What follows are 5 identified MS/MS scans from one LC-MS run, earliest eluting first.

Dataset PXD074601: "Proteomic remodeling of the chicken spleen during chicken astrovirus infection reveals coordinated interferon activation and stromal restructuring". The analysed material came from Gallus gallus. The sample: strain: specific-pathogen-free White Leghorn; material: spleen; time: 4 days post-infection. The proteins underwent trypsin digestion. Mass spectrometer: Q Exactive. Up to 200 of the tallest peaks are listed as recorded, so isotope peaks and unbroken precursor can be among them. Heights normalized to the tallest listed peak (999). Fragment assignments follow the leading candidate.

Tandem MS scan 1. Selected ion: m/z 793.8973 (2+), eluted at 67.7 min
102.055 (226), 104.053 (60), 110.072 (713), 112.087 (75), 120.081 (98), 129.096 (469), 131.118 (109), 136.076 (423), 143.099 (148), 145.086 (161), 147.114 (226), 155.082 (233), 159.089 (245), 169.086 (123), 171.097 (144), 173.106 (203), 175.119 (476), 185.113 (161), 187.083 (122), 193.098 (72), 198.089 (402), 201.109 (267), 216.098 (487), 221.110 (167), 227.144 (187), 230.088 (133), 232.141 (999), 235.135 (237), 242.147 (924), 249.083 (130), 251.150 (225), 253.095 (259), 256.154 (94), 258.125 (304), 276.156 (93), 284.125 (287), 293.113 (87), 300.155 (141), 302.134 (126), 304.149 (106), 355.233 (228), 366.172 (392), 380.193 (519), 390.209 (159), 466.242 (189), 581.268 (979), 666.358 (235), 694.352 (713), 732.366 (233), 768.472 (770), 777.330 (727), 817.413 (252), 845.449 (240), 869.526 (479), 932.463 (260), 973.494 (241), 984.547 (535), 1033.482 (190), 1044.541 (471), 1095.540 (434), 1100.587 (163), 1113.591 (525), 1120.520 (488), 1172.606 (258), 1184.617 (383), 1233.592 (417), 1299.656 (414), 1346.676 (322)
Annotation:
imm(E) 102.055
imm(R-NH3) 112.087
y1 175.119
b3-H2O 198.089
b3 216.098
y7 768.472
y8 869.526
y9 984.547
y10 1113.591
y12 1299.656
Best hit: GSAADAEDTPAIQAIR as its M+1 isotope
Estimated confidence: near certain

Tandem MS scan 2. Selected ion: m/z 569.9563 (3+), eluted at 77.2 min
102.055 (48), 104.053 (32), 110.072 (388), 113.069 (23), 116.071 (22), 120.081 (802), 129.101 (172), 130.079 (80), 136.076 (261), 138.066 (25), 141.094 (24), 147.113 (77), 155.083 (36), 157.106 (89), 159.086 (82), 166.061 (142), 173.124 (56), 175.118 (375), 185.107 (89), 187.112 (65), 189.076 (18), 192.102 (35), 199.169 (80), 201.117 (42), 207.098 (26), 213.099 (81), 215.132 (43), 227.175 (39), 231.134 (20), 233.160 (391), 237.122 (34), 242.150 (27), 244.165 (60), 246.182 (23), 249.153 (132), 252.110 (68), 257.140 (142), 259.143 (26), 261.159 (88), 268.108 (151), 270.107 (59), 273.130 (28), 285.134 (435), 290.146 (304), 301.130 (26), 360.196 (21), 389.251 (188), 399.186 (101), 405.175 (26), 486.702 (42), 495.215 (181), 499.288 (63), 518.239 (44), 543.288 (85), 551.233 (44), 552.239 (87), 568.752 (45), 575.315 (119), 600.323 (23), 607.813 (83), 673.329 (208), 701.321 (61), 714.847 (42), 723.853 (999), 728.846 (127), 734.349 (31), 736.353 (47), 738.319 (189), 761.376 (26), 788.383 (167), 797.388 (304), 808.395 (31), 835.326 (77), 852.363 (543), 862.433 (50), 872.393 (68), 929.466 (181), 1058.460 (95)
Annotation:
imm(E) 102.055
imm(M) 104.053
imm(F) 120.081
y1 175.118
y2-NH3 259.143
b2 261.159
y3 389.251
internal TMER 518.239
y10²⁺ 543.288
y5 575.315
y11²⁺ 607.813
y12²⁺ 673.329
y13-H2O²⁺ 714.847
y13²⁺ 723.853
y7 761.376
y14-H2O²⁺ 788.383
y14²⁺ 797.388
y9 929.466
Best hit: LFTMERPAADADLTR as its M+1 isotope
Estimated confidence: near certain

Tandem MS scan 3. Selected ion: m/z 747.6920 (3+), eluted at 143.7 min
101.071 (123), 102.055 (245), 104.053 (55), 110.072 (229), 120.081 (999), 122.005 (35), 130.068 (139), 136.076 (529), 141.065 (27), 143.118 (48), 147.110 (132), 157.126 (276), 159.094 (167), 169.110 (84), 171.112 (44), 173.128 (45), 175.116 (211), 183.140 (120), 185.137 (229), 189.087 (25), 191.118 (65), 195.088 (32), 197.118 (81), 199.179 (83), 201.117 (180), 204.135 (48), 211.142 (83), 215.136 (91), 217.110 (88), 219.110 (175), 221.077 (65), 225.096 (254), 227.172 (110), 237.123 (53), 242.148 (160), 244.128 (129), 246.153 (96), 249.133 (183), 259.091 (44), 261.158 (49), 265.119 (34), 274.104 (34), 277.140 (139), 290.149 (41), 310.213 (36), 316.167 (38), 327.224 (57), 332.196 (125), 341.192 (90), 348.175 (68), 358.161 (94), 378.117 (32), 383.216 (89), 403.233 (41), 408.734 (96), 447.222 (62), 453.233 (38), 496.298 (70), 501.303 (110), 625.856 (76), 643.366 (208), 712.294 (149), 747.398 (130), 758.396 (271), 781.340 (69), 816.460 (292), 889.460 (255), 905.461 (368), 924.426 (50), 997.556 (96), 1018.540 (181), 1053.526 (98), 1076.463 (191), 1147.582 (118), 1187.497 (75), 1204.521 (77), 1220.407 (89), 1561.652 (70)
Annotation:
imm(Q) 101.071
imm(E) 102.055
imm(H) 110.072
imm(F) 120.081
imm(Y) 136.076
y1 147.110
y2 204.135
internal AFA 290.149
b3 332.196
y3 341.192
internal LED 358.161
b4 403.233
y13²⁺ 781.340
y9 1076.463
y10-NH3 1187.497
y10 1204.521
Best hit: LAFAYLEDLQSEFDEQHGK as its M+1 isotope
Estimated confidence: very likely

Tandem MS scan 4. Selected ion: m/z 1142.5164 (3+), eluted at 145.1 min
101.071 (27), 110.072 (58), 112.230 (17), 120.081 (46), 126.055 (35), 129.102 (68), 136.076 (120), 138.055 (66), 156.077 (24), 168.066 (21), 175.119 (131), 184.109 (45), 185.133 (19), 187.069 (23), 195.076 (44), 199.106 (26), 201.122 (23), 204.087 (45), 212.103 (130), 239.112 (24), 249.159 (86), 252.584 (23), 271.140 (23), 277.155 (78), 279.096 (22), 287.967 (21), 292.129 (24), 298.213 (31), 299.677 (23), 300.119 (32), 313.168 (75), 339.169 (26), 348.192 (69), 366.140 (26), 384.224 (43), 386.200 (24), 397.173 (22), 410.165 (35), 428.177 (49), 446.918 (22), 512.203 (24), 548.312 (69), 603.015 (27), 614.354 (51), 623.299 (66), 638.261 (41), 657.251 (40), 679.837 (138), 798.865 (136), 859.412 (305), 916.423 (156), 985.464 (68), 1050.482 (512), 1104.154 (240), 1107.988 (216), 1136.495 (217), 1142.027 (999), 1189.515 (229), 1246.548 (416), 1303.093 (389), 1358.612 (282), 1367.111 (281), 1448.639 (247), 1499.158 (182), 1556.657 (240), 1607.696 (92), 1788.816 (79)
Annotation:
imm(Q) 101.071
imm(H) 110.072
imm(F) 120.081
imm(Y) 136.076
y1 175.119
a2 184.109
b2-NH3 195.076
internal PT 199.106
b2 212.103
internal IY-CO 249.159
internal IY 277.155
internal YD 279.096
internal YQ 292.129
b4-H2O 410.165
b4 428.177
b5-NH3 512.203
y4 548.312
y10²⁺ 623.299
y11²⁺ 679.837
y14²⁺ 859.412
y15²⁺ 916.423
y17²⁺ 1050.482
y27³⁺ 1104.154
y18²⁺ 1107.988
precursor-NH3³⁺ 1136.495
y19²⁺ 1189.515
y20²⁺ 1246.548
y21²⁺ 1303.093
y22-NH3²⁺ 1358.612
y22²⁺ 1367.111
y23²⁺ 1448.639
y24²⁺ 1499.158
y25²⁺ 1556.657
Best hit: NPTDTYQLNYDMHNPFDIC(+45.99)AASYRPIYR as its M+1 isotope
Estimated confidence: near certain

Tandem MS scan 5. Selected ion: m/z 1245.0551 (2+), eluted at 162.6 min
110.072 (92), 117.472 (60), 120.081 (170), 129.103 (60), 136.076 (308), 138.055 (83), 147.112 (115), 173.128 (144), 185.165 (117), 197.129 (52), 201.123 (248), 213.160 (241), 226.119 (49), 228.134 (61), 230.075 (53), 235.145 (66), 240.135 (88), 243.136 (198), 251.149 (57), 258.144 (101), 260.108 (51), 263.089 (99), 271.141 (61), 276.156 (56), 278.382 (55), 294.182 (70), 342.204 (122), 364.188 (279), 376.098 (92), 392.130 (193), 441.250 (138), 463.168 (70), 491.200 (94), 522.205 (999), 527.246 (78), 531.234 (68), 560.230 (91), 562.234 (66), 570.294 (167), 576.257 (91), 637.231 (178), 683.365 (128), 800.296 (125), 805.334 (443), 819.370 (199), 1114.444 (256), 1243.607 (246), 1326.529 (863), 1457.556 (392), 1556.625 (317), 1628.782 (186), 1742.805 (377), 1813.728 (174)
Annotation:
y1-H2O 129.103
imm(Y) 136.076
y1 147.112
a2 185.165
b2 213.160
internal LE 243.136
y2-H2O 258.144
internal C(+45.99)L 263.089
y2 276.156
b3 342.204
internal PC(+45.99)E 376.098
internal LEC(+45.99) 392.130
internal IVMP 441.250
internal EC(+45.99)LA 463.168
b4 491.200
y4 522.205
internal PDGSGI 527.246
y5 637.231
y6 800.296
b8 819.370
y10 1114.444
y12 1326.529
y13 1457.556
y14 1556.625
Best hit: VLEC(+45.99)LASGIVMPDGSGIYDPC(+45.99)EK as its M+1 isotope
Estimated confidence: near certain